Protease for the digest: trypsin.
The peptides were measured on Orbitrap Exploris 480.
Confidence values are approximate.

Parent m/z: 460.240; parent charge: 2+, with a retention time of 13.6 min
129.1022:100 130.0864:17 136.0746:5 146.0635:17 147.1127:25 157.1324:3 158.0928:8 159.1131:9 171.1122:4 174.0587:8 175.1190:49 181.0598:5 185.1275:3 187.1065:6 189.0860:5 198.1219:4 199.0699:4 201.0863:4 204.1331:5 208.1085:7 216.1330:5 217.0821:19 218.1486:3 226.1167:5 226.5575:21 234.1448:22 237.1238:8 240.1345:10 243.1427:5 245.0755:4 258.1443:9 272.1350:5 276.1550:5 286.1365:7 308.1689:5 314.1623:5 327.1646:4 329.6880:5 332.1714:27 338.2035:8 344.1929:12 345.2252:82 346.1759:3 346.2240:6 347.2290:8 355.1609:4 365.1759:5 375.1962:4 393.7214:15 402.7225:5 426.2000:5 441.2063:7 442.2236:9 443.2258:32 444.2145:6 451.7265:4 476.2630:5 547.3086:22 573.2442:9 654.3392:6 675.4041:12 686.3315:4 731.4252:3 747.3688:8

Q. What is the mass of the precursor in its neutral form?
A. 918.465 Da, where the mass equals 2 times (m/z − 1.00728).

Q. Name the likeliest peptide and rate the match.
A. DEKAEISK [99%]

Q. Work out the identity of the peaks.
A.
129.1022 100 y1-H2O+
130.0864 17 y1-NH3+
136.0746 5 ?
146.0635 17 ?
147.1127 25 y1+
157.1324 3 ?
158.0928 8 ?
159.1131 9 ?
171.1122 4 ?
174.0587 8 ?
175.1190 49 ?
181.0598 5 ?
185.1275 3 ?
187.1065 6 ?
189.0860 5 ?
198.1219 4 ?
199.0699 4 ?
201.0863 4 ?
204.1331 5 ?
208.1085 7 ?
216.1330 5 y2-H2O+
217.0821 19 a2+
218.1486 3 ?
226.1167 5 ?
226.5575 21 ?
234.1448 22 y2+
237.1238 8 ?
240.1345 10 ?
243.1427 5 ?
245.0755 4 b2+
258.1443 9 ?
272.1350 5 ?
276.1550 5 ?
286.1365 7 ?
308.1689 5 ?
314.1623 5 ?
327.1646 4 ?
329.6880 5 y6-NH3++
332.1714 27 ?
338.2035 8 y6++
344.1929 12 ?
345.2252 82 ?
346.1759 3 ?
346.2240 6 ?
347.2290 8 y3+
355.1609 4 b3-H2O+
365.1759 5 ?
375.1962 4 ?
393.7214 15 y7-H2O++
402.7225 5 y7++
426.2000 5 b4-H2O+
441.2063 7 ?
442.2236 9 ?
443.2258 32 ?
444.2145 6 b4+
451.7265 4 precursor-NH3++
476.2630 5 y4+
547.3086 22 y5+
573.2442 9 b5+
654.3392 6 ?
675.4041 12 y6+
686.3315 4 b6+
731.4252 3 ?
747.3688 8 ?

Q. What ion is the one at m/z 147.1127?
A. The ion y1+ accounts for m/z 147.1127: the last residue (K), charge 1+.

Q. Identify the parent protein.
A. Protein-export membrane protein SecF (secF, H9UE73), residues 106 to 113.